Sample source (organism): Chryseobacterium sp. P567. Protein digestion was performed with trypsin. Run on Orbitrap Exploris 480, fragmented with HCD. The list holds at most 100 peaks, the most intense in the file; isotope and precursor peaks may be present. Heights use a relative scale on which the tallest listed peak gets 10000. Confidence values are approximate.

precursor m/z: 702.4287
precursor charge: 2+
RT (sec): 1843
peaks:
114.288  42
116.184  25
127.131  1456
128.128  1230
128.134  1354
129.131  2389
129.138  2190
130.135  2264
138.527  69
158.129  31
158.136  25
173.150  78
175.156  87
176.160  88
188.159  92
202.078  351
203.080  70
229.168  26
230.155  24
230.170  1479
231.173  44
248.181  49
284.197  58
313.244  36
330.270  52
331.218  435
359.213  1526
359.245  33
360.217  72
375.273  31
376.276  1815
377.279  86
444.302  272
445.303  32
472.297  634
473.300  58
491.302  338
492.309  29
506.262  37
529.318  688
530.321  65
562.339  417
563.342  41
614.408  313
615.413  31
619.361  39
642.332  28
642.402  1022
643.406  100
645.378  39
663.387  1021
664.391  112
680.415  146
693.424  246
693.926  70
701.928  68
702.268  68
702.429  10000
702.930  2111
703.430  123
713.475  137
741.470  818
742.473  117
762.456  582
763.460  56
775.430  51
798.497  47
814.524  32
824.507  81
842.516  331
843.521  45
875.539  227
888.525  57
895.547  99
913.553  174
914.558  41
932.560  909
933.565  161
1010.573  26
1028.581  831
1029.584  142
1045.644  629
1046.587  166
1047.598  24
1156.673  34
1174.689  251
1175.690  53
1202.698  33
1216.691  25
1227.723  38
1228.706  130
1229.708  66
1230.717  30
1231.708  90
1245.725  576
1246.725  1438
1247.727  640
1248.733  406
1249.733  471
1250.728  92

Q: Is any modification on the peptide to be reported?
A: Yes. The peptide carries the following: a TMT 6/10/11-plex tag on the N-terminus and a TMT 6/10/11-plex tag on K9.

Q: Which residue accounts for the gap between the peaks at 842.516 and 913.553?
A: The interval measures 71.037 and matches alanine (A), residue mass 71.037.

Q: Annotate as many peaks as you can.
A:
127.131: tag reporter
128.128: tag reporter
128.134: tag reporter
129.131: tag reporter
129.138: tag reporter
130.135: tag reporter
230.170: intact tag
231.173: intact tag isotope
284.197: internal IGL
331.218: a1
359.213: b1
359.245: y1-NH3
360.217: b1 isotope
376.276: y1
377.279: y1 isotope
444.302: a2
445.303: a2 isotope
472.297: b2
473.300: b2 isotope
491.302: y2
492.309: y2 isotope
529.318: b3
530.321: b3 isotope
562.339: y3
563.342: y3 isotope
614.408: a4
615.413: a4 isotope
642.402: b4
643.406: b4 isotope
645.378: y4-H2O
663.387: y4
664.391: y4 isotope
693.424: precursor-H2O++
693.926: precursor-H2O++ isotope
702.429: precursor++
702.930: precursor++ isotope
703.430: precursor++ 2nd isotope
713.475: a5
741.470: b5
742.473: b5 isotope
762.456: y5
763.460: y5 isotope
814.524: a6
824.507: b6-H2O
842.516: b6
843.521: b6 isotope
875.539: y6
895.547: b7-H2O
913.553: b7
914.558: b7 isotope
932.560: y7
933.565: y7 isotope
1010.573: b8-H2O
1028.581: b8
1029.584: b8 isotope
1045.644: y8

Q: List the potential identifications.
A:
  [+229.1629]-EIGLVTADK[+229.1629] (prob. 99%)

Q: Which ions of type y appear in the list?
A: y1, y2, y3, y4, y5, y6, y7 and y8.